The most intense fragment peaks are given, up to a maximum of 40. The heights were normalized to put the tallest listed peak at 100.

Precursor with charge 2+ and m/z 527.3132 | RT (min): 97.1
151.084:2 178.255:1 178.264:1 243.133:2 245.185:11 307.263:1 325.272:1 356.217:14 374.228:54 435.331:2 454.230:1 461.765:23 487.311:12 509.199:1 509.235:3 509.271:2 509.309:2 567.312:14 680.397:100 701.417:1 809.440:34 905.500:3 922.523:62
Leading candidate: LPNELIELL [98%]
Formula: C49H84N10O15
Calculated monoisotopic mass: 1052.6118 Da
Share of listed intensity explained: 88%
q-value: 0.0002
Order not fixed by the main ion series: L1-E4
Ions assigned: 245.19 [y2]; 374.23 [y3]; 487.31 [y4]; 454.23 [b4]; 567.31 [b5]; 680.40 [b6]; 809.44 [b7]; 922.52 [b8]; 356.22 [y3-H2O]; 905.50 [b8-NH3]; 243.13 [int(EL)]

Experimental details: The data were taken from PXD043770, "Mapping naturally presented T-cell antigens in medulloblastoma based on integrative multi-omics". The sample is from Homo sapiens. Sample details: material: brain tumor tissue; clinical group: medulloblastoma; extract: HLA class I immunoprecipitation (W6/32). A protease was not used on the sample before the peptides were measured. Which instrument and fragmentation? Orbitrap Fusion Lumos and CID.